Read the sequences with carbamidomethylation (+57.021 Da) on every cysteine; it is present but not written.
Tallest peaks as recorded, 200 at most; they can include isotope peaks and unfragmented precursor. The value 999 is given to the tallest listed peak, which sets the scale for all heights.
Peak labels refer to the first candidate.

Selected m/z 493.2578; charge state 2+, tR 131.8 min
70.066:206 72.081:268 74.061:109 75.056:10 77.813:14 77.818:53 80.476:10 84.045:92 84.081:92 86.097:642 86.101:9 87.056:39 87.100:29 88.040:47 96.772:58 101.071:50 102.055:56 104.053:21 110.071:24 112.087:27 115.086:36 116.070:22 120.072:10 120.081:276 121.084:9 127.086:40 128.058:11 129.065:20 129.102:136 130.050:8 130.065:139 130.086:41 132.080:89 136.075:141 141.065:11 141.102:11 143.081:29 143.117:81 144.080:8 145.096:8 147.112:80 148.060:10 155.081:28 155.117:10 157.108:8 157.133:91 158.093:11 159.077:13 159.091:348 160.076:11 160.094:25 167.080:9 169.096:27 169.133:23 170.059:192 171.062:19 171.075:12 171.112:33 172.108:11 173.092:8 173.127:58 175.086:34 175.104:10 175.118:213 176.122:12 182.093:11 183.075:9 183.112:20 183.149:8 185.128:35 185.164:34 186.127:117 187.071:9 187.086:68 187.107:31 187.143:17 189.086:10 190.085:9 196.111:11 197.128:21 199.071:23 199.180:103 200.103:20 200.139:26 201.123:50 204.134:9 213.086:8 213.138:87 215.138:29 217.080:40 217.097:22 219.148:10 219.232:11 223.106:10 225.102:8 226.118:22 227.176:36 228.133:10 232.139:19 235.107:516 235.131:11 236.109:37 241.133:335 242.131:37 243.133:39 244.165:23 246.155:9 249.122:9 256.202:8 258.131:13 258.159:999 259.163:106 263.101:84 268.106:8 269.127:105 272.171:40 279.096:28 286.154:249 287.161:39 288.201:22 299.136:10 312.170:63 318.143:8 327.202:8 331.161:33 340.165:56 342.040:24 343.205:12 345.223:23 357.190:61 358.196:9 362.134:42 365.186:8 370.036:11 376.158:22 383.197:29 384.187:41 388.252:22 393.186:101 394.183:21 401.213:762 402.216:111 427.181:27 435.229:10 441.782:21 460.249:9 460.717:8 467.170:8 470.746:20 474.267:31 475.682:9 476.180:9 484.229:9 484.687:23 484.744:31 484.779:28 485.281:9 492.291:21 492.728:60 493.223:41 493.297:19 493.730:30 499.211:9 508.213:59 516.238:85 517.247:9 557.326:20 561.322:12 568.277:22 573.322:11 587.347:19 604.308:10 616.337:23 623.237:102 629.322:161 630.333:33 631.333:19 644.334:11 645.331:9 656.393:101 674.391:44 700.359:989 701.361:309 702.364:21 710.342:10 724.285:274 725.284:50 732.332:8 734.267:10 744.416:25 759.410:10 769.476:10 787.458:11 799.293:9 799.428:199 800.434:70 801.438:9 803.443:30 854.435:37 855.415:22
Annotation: 175.118 (y1) | 401.213 (y3) | 516.238 (y4) | 629.322 (y5) | 700.359 (y6) | 799.428 (y7) | 286.154 (b2) | 357.190 (b3) | 157.108 (y1-H2O) | 158.093 (y1-NH3) | 384.187 (y3-NH3) | 499.211 (y4-NH3) | 258.159 (a2) | 484.744 (parent-NH3^2+) | 143.117 (internal VA-CO) | 157.133 (internal AL-CO) | 171.112 (internal VA) | 185.128 (internal AL) | 213.086 (internal DP) | 70.066 (imm. P) | 72.081 (imm. V) | 84.045 (imm. E-H2O) | 86.097 (imm. L/I) | 88.040 (imm. D) | 102.055 (imm. E) | 112.087 (imm. R-NH3) | 159.091 (imm. W) | 87.100 (imm. L/I iso1) | 160.094 (imm. W iso1) | 176.122 (y1 iso1) | 259.163 (a2 iso1) | 358.196 (b3 iso1) | 402.216 (y3 iso1) | 701.361 (y6 iso1) | 702.364 (y6 iso2) | 800.434 (y7 iso1) | 801.438 (y7 iso2)
Rank 1: WVALDPER
Confidence: high, 99%
Chemical formula: C45H68N12O13; Calculated monoisotopic mass: 984.5029 Da; Precursor error: -1.9 ppm; Intensity explained: 51%; Backbone bonds with an ion: 6 of 7; Neutral mass: 984.501 Da

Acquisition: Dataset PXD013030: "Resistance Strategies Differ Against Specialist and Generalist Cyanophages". enzyme=trypsin. Instrument: Q Exactive, HCD.